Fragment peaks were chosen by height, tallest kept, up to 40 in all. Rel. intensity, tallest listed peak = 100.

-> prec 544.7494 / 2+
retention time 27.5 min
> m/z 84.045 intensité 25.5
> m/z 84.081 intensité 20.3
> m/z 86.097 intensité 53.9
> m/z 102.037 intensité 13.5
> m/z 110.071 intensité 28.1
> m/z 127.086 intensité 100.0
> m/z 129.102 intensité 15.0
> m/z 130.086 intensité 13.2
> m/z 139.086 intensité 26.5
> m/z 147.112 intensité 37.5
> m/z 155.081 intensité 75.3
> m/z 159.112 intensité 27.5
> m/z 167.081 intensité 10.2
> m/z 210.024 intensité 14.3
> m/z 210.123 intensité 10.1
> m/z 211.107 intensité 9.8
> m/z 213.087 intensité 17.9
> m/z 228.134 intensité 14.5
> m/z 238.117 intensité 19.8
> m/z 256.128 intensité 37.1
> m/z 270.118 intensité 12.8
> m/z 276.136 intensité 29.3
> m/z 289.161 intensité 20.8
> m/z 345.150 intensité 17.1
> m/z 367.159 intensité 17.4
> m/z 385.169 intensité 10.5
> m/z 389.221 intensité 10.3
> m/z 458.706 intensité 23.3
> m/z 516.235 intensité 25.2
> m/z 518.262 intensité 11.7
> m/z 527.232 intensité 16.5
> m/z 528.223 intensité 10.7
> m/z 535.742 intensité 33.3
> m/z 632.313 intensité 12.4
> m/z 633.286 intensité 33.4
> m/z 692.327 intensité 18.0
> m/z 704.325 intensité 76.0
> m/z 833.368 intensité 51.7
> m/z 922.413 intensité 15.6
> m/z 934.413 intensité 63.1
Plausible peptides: unknown
Neutral mass: 1087.484 Da

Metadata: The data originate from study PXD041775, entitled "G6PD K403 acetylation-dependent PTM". Source species: Homo sapiens. Sample conditions: strain: HEK293T; material: immunoprecipitated Flag-tagged G6PD (gel band); extract: anti-Flag immunoprecipitation, in-gel tryptic digest. Protease used: trypsin. Fragmentation was carried out by HCD, with Q Exactive as the instrument.